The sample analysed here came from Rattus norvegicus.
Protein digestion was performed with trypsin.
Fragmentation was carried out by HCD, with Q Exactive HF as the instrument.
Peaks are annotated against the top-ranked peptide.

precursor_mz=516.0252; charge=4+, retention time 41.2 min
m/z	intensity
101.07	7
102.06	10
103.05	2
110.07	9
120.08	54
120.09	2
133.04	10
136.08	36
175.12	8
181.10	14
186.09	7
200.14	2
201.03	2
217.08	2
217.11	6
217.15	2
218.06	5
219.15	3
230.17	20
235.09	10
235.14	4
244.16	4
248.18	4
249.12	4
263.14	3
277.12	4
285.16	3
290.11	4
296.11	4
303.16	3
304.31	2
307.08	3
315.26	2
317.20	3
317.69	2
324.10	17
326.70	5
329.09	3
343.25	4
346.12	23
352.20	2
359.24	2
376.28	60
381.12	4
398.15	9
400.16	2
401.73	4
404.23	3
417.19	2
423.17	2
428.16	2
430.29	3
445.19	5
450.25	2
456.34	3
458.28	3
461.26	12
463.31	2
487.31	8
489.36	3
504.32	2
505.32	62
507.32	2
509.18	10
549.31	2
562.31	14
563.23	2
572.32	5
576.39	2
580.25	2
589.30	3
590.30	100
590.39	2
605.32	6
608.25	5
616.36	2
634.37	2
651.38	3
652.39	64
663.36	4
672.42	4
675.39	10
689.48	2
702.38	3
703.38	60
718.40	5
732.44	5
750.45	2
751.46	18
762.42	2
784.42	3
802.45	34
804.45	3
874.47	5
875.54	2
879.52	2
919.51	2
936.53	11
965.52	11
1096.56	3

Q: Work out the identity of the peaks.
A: 376.28 is y1 +K(+229.16), 505.32 is y2 +E, 652.39 is y3 +F, 326.70 is y3++, 751.46 is y4 +V, 879.52 is y5 +Q, 936.53 is y6 +G, 1096.56 is y7 +C(+57.02), 317.20 is b1 +(+229.16)-S, 404.23 is b2 +S, 461.26 is b3 +G, 590.30 is b4 +E, 703.38 is b5 +I, 802.45 is b6 +V, 965.52 is b7 +Y, 487.31 is y2-H2O, 244.16 is y2-H2O++, 634.37 is y3-H2O, 317.69 is y3-H2O++, 919.51 is y6-NH3, 675.39 is a5, 186.09 is int. GQ, 218.06 is int. C(+57.02)G, 235.14 is int. VY-CO, 249.12 is int. FE-CO, 263.14 is int. VY, 277.12 is int. FE, 285.16 is int. GQV, 296.11 is int. YC(+57.02)-CO, 324.10 is int. YC(+57.02), 346.12 is int. C(+57.02)GQ, 381.12 is int. YC(+57.02)G, 423.17 is int. VYC(+57.02), 445.19 is int. C(+57.02)GQV, 509.18 is int. YC(+57.02)GQ, 101.07 is Q immonium, 102.06 is E immonium, 120.08 is F immonium, 133.04 is C(cam) immonium, 136.08 is Y immonium, 230.17 is tag ion

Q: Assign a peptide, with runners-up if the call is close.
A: (+229.16)-SSGEIVYC(+57.02)GQVFEK(+229.16)
Est. probability: 99%
Other candidates: none found